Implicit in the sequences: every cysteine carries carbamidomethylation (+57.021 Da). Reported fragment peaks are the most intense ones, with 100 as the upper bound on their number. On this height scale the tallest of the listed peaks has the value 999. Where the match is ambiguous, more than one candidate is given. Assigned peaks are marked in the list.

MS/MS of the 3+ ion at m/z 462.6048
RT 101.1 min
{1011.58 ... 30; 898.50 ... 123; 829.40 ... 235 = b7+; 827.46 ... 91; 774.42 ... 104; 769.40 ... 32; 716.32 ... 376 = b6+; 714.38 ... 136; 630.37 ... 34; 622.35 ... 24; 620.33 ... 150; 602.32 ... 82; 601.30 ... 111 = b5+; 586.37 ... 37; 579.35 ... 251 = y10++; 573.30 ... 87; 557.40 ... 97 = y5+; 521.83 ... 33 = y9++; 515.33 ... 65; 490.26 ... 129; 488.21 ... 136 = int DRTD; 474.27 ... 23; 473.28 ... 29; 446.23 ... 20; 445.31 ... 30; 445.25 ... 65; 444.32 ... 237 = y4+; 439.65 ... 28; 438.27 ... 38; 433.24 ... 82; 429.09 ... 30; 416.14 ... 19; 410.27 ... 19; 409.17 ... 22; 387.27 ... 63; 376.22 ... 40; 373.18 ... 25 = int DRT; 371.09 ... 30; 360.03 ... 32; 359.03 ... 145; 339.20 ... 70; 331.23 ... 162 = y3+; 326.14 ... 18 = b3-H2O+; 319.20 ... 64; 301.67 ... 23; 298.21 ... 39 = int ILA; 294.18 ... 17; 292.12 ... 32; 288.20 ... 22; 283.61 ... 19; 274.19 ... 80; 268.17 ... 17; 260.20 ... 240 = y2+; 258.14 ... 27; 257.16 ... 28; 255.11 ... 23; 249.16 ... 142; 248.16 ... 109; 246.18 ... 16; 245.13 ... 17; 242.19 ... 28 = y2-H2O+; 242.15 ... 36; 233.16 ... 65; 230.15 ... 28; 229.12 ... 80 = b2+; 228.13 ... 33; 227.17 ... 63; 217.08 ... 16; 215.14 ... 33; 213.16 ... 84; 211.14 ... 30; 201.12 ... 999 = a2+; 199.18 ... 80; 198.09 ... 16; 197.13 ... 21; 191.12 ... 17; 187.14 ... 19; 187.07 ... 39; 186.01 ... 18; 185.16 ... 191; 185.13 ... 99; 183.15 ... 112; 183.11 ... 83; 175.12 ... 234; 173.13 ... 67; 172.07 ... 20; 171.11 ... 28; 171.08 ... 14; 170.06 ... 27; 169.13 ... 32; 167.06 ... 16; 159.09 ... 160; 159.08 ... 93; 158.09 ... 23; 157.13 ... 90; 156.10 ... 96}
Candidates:
1. DIDRTDLILALK (99%)
Elemental formula: C61H108N16O20
Monoisotopic mass: 1384.7926 Da
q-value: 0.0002
Species: Ruegeria pomeroyi
Order not fixed by the main ion series: D1-I2, R4-T5, L11-K12

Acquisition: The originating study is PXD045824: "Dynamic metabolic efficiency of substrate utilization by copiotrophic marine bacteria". The study covers Alteromonas macleodii and Ruegeria pomeroyi DSS-3. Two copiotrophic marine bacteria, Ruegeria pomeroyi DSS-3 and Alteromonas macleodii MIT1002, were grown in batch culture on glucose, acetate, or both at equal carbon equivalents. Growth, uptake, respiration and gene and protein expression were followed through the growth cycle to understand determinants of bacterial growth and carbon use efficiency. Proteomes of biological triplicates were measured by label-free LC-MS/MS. Experimental condition: strain: DSS-3; material: cells; medium: acetate. Proteins were digested with trypsin. The spectra were recorded on Orbitrap Fusion.